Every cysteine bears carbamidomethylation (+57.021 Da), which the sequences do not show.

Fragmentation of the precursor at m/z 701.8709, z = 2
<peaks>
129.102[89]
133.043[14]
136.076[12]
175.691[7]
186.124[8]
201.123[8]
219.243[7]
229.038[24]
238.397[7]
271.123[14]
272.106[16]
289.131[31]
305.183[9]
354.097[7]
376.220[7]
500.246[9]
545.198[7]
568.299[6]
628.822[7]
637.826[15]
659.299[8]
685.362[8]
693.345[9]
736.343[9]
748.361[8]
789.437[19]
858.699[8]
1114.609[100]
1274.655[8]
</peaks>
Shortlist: {"KCPDIATQLAGTK": 0.99}
Precursor error: -1.0 ppm
Share of listed intensity explained: 68%
Backbone bonds with an ion: 6 of 12
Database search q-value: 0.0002
Taxon: Homo sapiens
Measured neutral mass: 1401.727 Da
Peaks accounted for: {"y_3 +GTK": 305.183, "y_4 +A": 376.220, "y_8": 789.437, "y_11 +PDI": 1114.609, "y_12 +C": 1274.655, "y_12++": 637.826, "b_2 +KC": 289.131, "b_12++": 628.822, "y_1-H2O": 129.102, "b_2-H2O": 271.123, "b_2-NH3": 272.106, "immonium C(cam)": 133.043}

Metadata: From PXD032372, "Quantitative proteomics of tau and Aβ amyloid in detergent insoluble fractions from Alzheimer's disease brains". Taxon: Homo sapiens. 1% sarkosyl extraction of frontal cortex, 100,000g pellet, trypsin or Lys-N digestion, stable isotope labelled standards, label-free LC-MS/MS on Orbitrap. Experimental condition: material: frontal cortex; clinical group: Alzheimer's disease. Proteolysis: Lys-N. Fragmentation: HCD; instrument: Orbitrap Eclipse.